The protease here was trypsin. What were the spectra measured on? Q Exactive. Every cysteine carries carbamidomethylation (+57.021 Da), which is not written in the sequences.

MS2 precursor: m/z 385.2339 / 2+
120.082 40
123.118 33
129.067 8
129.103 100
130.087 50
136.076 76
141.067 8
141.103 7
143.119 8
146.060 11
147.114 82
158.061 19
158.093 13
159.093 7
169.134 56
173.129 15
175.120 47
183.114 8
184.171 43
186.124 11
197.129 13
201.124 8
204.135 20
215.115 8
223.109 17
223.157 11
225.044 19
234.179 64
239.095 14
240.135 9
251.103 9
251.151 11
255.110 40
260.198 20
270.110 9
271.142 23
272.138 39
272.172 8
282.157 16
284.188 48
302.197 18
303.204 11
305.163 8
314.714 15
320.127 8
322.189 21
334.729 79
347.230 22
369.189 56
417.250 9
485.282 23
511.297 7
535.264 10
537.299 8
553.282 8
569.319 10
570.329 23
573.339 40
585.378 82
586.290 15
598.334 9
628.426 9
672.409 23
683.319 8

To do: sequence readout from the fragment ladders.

The neutral mass of the precursor (m/z 385.2339, 2+) is 768.453 Da.

In the y series, reading runs from the C-terminus and begins at water plus a proton (19.018):
y1 147.114: +128.096 = K
y2 204.135: +57.021 = G
y3 303.204: +99.069 = V
y4 417.250: +114.046 = N
y? 573.339: +156.089 = possibly R, or G + V
y? 672.409: +99.070 = V
From: last y ion; to: whole peptide (MH+); difference: 97.05 = P

Reading, N- to C-terminus: PV[gap 156.089]NVGK (unresolved stretches are given as masses).

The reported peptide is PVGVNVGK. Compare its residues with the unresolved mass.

- GV: calculated 156.090, observed 156.089
Calculated mass 768.449 Da; observed 768.453 Da.

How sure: 0.98
Fragment annotation:
mz,ion
147.114,y1
204.135,y2
303.204,y3
417.250,y4
573.339,y6
672.409,y7
197.129,b2
129.103,y1-H2O
130.087,y1-NH3
186.124,y2-H2O
169.134,a2